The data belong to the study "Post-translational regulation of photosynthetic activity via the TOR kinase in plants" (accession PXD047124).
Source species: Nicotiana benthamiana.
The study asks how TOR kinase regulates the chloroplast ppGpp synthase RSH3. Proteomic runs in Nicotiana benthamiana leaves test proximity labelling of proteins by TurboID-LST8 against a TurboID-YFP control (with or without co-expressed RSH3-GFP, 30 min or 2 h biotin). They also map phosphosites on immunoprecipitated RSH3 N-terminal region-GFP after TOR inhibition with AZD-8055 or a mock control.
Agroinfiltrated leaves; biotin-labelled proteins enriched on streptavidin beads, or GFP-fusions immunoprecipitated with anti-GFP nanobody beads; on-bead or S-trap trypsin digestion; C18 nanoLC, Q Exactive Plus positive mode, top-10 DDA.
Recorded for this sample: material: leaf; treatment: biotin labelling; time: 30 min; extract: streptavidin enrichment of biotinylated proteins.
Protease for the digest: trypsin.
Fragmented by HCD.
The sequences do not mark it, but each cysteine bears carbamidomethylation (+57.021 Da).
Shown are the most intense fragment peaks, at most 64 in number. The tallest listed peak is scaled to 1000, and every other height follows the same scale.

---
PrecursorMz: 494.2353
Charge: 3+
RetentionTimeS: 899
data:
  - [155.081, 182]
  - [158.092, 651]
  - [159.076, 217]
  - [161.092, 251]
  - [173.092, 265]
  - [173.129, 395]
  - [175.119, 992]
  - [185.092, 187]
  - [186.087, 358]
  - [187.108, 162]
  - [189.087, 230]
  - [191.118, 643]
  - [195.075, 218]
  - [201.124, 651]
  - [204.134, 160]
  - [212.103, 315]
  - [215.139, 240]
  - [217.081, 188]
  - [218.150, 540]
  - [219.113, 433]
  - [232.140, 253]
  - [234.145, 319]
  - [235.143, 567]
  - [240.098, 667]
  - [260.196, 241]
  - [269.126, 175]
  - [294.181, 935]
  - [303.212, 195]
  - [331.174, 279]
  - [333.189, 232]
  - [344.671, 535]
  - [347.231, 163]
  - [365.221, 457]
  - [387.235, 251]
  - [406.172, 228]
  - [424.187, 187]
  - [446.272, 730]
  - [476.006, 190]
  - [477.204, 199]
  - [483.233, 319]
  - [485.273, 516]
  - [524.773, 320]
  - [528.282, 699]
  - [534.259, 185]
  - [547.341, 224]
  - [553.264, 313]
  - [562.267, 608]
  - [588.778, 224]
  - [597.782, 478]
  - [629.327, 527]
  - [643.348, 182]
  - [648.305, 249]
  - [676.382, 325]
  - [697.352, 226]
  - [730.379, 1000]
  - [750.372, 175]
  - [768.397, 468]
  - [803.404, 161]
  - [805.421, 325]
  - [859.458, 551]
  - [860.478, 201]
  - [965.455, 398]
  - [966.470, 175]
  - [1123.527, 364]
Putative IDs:
* NATAGTCEEMIKR (secure)
Molecular formula: C58H101N19O22S2
Calculated monoisotopic mass: 1479.6810 Da
Intensity explained: 27%
Backbone bonds with an ion: 9 of 12
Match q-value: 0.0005
Peptide ends: one end was not made by the enzyme
Fragment ions: 175.119 y1; 158.092 a2; 562.267 y9(2+); 597.782 y10(2+); 965.455 y7; 1123.527 y9; 186.087 b2; 676.382 y5; 805.421 y6; 483.233 y7(2+); 553.264 y9-H2O(2+); 648.305 y11(2+); 547.341 y4; 588.778 y10-H2O(2+); 303.212 y2; 269.126 b3-H2O